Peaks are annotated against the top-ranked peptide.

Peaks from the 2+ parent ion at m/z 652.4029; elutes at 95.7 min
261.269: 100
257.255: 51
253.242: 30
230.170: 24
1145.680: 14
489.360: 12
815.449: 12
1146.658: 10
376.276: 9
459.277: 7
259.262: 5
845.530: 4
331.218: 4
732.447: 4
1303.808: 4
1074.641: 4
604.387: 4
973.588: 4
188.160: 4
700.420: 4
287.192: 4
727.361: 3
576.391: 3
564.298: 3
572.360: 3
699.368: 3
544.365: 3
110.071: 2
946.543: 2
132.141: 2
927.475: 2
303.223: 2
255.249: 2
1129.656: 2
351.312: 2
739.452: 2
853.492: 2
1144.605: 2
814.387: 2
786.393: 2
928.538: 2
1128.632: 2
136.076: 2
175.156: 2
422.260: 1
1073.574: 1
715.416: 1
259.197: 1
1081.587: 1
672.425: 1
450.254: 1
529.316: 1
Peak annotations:
376.276  y1 +K[+229.1629]
489.360  y2 +L
604.387  y3 +D
732.447  y4 +Q
845.530  y5 +L
973.588  y6 +Q
331.218  b1 +[+229.1629]-T
459.277  b2 +Q
572.360  b3 +L
700.420  b4 +Q
815.449  b5 +D
928.538  b6 +L
715.416  y4-NH3
303.223  a1
544.365  a3
672.425  a4
1303.808  parent
230.170  intact tag
Hits: {"[+229.1629]-TQLQDLK[+229.1629]": "99%"}
Chemical formula: C52[13C]8H104N12[15N]2O17 | Bonds covered: 6 of 6 | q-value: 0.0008 | Observed mass: 1302.791 Da

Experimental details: This sample is of Mytilus galloprovincialis origin. Sample details: run type: fraction series; material: gills; mixed conditions: control, solvent control (acetone) and TDCPP 10 µg/L at 7 and 28 days; extract: high pH reversed-phase peptide fraction; fraction: fraction 5. Digestion enzyme: trypsin. Mass spectrometer: LTQ Orbitrap Elite.